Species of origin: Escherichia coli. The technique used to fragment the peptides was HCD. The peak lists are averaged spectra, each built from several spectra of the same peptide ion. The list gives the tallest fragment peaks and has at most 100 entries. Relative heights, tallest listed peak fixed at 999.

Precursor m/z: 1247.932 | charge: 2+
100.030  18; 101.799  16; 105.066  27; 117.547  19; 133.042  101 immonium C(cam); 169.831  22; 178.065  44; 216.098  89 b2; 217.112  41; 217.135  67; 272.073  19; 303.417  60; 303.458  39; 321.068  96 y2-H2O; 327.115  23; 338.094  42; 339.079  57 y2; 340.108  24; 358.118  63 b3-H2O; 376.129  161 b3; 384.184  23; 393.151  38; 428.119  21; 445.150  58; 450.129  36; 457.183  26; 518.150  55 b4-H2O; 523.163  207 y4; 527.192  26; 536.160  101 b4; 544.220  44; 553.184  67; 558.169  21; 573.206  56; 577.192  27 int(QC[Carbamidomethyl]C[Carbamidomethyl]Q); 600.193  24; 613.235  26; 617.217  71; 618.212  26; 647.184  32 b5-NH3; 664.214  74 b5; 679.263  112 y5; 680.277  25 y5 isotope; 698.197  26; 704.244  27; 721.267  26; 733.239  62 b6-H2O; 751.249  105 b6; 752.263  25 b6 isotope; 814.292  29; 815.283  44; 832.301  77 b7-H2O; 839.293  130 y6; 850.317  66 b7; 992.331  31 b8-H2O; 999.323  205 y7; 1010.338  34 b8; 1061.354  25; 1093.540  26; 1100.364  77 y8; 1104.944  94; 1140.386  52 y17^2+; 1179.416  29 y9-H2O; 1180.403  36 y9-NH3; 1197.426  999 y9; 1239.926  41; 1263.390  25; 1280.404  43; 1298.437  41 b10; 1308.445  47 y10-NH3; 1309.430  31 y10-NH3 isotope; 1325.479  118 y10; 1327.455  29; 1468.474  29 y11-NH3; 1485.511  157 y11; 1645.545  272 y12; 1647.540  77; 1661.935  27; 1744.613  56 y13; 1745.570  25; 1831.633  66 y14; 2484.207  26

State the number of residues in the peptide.
Number of residues: 19.

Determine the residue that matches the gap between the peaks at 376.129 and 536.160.
A residue mass of 160.031, that of cysteine (C) with carbamidomethylation, matches the observed gap of 160.031.

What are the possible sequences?
SQC[Carbamidomethyl]C[Carbamidomethyl]QSVC[Carbamidomethyl]C[Carbamidomethyl]QPTC[Carbamidomethyl]C[Carbamidomethyl]RPSC[Carbamidomethyl]C[Carbamidomethyl] (confidence 99%)

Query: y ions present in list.
y2, y4, y5, y6, y7, y8, y9, y10, y11, y12, y13, y14 and y17.

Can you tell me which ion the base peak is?
That peak, m/z 1197.426, is y9: the last 9 residues (PTCCRPSCC), charge 1+.

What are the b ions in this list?
b2, b3, b4, b5, b6, b7, b8 and b10.